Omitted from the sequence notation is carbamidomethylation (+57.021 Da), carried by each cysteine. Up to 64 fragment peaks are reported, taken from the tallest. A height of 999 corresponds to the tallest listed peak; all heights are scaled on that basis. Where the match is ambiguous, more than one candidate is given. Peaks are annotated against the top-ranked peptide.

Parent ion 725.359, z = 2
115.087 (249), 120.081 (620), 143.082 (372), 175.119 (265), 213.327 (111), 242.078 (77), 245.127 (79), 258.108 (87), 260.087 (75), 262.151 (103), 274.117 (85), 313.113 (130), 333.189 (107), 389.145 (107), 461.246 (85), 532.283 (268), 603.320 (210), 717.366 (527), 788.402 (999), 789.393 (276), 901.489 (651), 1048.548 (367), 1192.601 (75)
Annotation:
175.119 → y1 +R
262.151 → y2 +S
333.189 → y3 +A
461.246 → y4 +Q
532.283 → y5 +A
603.320 → y6 +A
717.366 → y7 +N
788.402 → y8 +A
901.489 → y9 +L
1048.548 → y10 +F
1192.601 → y12 +GS
143.082 → b2 +AA
258.108 → b3 +D
245.127 → y2-NH3
115.087 → a2
242.078 → internal-DGS-H2O
260.087 → internal-DGS
120.081 → imm F
Suggested sequence: AADGSFLANAAQASR (near certain, 99%)
Modifications: none | Molecular formula: C60H96N20O22 | Calculated monoisotopic mass: 1448.7008 Da | Intensity explained: 88% | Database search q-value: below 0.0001

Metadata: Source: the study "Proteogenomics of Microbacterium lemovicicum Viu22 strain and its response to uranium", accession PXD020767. The specimen is from Microbacterium sp. LEw-1055. The peptides come from proteins digested with trypsin. The peptides were measured on Q Exactive HF.